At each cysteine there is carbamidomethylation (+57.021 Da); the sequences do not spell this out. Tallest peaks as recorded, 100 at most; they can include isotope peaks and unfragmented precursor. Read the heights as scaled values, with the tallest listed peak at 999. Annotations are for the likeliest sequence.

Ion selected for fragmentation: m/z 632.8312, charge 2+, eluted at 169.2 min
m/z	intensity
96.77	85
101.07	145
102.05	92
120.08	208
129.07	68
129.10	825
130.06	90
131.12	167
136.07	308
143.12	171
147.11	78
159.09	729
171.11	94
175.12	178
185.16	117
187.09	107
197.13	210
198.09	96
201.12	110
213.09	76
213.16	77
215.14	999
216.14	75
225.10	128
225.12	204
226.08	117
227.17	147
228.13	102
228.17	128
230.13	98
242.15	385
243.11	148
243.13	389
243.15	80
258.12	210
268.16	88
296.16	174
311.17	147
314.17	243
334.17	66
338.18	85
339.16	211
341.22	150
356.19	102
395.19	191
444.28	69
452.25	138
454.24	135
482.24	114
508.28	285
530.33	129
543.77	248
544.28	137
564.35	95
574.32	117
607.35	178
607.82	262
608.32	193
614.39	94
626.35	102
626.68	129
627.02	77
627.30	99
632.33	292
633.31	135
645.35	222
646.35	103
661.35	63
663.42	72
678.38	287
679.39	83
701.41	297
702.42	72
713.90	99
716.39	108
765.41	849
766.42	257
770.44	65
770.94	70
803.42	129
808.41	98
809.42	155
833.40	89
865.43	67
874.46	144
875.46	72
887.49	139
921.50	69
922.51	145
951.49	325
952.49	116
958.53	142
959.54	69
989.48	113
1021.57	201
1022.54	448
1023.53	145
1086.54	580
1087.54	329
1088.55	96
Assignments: y1 = 147.11, y3 = 395.19, y4 = 508.28, y5 = 607.35, y6 = 678.38, y7 = 765.41, y8 = 951.49, y9 = 1022.54, b2 = 243.13, b3 = 314.17, y1-H2O = 129.10, y4-CH4SO = 444.28, y6-CH4SO = 614.39, y7-CH4SO = 701.41, y8-CH4SO = 887.49, y9-CH4SO = 958.53, b2-H2O = 225.12, b3-H2O = 296.16, b4-H2O = 482.24, a1 = 102.05, a2 = 215.14, immonium W = 159.09, a2+i = 216.14, y6+i = 679.39, y7-CH4SO+i = 702.42, y7+i = 766.42, y8+i = 952.49, y9-CH4SO+i = 959.54
Top hit: EIAWSAVIM(+15.99)TK
Probability: 99%
Not ruled out: -
Modified residues: oxidation on M9; Elemental formula: C57H93N13O17S; Precursor mass error: -4.3 ppm; Explained intensity: 43%; Measured neutral mass: 1263.648 Da; Termini: one end was not made by the enzyme

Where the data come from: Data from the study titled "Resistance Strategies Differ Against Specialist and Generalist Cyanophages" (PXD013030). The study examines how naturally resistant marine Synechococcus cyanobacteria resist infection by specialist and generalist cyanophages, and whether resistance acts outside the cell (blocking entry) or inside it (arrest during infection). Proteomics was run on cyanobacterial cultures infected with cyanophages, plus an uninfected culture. Recorded for this sample: organism: Synechococcus; treatment: cyanophage infection. Proteins were subjected to digestion with trypsin. The instrument was Q Exactive, and the fragmentation method was HCD.